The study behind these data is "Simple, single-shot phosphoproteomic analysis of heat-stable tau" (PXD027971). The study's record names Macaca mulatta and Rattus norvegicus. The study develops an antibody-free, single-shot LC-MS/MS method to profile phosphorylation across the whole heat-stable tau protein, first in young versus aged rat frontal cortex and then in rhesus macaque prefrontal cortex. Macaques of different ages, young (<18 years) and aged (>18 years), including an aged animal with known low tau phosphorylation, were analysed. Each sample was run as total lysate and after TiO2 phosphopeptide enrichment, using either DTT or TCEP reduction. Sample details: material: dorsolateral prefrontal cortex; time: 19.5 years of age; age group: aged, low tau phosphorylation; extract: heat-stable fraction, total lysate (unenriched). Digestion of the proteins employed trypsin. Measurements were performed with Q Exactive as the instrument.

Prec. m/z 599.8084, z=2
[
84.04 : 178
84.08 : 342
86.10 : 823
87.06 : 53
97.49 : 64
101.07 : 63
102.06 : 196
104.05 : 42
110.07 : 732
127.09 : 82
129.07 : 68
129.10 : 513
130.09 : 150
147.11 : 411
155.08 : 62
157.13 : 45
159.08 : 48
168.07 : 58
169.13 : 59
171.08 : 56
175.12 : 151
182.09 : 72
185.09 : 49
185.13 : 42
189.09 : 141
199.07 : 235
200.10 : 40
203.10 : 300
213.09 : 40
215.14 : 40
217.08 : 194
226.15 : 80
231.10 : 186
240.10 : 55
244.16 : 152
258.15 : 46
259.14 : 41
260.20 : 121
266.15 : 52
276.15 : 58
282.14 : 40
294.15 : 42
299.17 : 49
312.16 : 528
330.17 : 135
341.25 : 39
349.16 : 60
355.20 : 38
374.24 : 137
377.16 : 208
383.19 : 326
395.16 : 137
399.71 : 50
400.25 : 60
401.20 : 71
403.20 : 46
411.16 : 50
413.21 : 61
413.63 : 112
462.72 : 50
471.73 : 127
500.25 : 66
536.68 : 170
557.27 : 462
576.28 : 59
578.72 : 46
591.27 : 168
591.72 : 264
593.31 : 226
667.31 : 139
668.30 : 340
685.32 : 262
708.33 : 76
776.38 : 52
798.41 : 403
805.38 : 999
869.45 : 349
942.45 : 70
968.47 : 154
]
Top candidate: ESLALQGSHEK [near certain]
Mods: none; Explained intensity: 58%; Backbone bonds with an ion: 9 of 10; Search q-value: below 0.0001; Stretches of unproven order: E1-S2
Ions assigned: 84.04 = Imm-E-H2O; 84.08 = Imm-K-NH3; 86.10 = Imm-L/I; 101.07 = Imm-Q; 102.06 = a1+; 110.07 = Imm-H; 129.10 = y1-H2O+; 130.09 = y1-NH3+; 147.11 = y1+; 157.13 = int(LA-CO); 185.13 = int(LA); 189.09 = a2+; 199.07 = b2-H2O+; 217.08 = b2+; 258.15 = y2-H2O+; 276.15 = y2+; 299.17 = int(LQG); 312.16 = b3-H2O+; 330.17 = b3+; 383.19 = b4-H2O+; 399.71 = y7++; 401.20 = b4+; 411.16 = int(GSHE); 413.21 = y3+; 500.25 = y4+; 557.27 = y5+; 667.31 = y6-H2O+; 668.30 = y6-NH3+; 685.32 = y6+; 798.41 = y7+; 869.45 = y8+
Probably mixed in: EQHPDMSVTR (2+, m/z 600.28): 175.12 = y1+; 395.16 = b3+; 593.31 = y5+; 805.38 = y7+; 942.45 = y8+